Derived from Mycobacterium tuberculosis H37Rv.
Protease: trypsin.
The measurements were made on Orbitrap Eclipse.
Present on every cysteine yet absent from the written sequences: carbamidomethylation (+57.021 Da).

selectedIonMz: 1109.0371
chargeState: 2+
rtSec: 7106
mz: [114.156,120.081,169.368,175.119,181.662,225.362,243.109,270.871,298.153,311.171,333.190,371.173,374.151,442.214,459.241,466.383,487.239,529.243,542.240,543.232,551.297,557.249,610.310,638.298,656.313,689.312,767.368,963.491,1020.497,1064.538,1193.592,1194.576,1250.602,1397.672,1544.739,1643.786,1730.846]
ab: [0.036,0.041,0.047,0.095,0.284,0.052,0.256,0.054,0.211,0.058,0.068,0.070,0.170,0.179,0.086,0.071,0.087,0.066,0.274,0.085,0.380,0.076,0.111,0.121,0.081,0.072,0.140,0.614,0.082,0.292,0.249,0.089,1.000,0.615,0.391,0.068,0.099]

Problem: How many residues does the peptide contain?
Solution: It contains 21 residues.

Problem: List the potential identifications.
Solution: AGNMLSVFFGETPVTDFASAR
Assignment confidence: very high

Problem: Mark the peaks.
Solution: 120.081 immonium F, 175.119 y(1), 243.109 b(3), 333.190 y(3), 374.151 b(4), 459.241 a(5), 487.239 b(5), 551.297 y(5), 656.313 b(7)-NH3, 767.368 y(7), 963.491 y(9), 1064.538 y(10), 1193.592 y(11), 1250.602 y(12), 1397.672 y(13), 1544.739 y(14), 1643.786 y(15), 1730.846 y(16)

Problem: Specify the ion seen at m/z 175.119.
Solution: Peak at m/z 175.119, assigned y(1): the last residue (R), charge 1+.

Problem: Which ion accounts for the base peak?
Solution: The peak at m/z 1250.602 belongs to y(12), i.e. the last 12 residues (GETPVTDFASAR), charge 1+.

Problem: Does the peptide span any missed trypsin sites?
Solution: None present.

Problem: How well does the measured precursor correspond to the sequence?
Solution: The expected m/z is 1109.0359, making the error +1.1 ppm.